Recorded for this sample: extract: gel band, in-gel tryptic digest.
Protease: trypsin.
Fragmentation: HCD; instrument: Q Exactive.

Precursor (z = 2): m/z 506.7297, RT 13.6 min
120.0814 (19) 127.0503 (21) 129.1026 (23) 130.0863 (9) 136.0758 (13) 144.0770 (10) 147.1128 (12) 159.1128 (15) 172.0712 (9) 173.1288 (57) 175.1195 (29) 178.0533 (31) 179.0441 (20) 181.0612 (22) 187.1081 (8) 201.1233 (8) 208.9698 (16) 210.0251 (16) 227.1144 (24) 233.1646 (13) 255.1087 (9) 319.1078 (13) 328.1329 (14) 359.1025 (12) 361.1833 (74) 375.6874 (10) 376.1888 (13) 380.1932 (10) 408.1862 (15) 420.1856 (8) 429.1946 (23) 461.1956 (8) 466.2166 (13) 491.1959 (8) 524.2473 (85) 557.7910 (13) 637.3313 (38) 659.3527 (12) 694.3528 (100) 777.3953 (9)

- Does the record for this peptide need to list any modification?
  Yes, this peptide has carbamidomethylation on the N-terminus and oxidation on M2.

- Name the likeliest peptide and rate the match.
  [Carbamidomethyl]-NM[Oxidation]GLYGER [90%]

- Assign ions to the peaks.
  136.0758 Imm-Y | 144.0770 a1 | 172.0712 b1 | 175.1195 y1 | 255.1087 b2-CH4SO | 319.1078 b2 | 359.1025 b3-NH3 | 361.1833 y3 | 524.2473 y4 | 637.3313 y5 | 694.3528 y6 | 777.3953 y7-CH4SO